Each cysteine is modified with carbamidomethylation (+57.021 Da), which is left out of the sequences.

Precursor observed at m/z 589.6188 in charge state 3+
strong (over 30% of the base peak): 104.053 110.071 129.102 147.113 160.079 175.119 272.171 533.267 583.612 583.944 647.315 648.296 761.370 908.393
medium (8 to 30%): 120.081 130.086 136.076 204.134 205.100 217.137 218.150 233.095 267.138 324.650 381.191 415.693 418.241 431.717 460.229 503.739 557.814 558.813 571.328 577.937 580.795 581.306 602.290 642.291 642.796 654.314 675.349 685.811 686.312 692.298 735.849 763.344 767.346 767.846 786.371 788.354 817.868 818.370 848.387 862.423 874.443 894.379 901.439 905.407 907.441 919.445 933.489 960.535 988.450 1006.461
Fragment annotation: y_1 175.119, y_3 418.241, y_4 533.267, y_4²⁺ 267.138, y_5 648.296, y_5²⁺ 324.650, y_6²⁺ 381.191, y_7 862.423, y_7²⁺ 431.717, y_8 919.445, y_8²⁺ 460.229, b_5 647.315, b_6 761.370, b_7 848.387, b_8 905.407, b_9 1006.461, b_9²⁺ 503.739, y_8-H2O 901.439, b_7-H2O²⁺ 415.693, b_9-H2O 988.450, b_14-NH3²⁺ 788.354, precursor-H2O³⁺ 583.612, precursor-NH3³⁺ 583.944, imm F 120.081
Possible sequences:
1) FRDLDNSGTIDDKDR, 0.90
Chemical formula: C72H115N23O29; Theoretical neutral mass: 1765.8231 Da; Error: +6.5 ppm; Intensity explained: 43%; Cleavages seen: 9 of 14; Protein's organism: Bacteroides intestinalis; Neutral mass: 1765.835 Da; Residues whose order the peaks leave open: F1-D5, K13-D14

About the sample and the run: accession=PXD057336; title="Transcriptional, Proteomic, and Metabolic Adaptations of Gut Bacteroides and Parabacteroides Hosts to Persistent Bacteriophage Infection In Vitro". Digest: trypsin. Spectra from Orbitrap Exploris 480, fragmentation method HCD.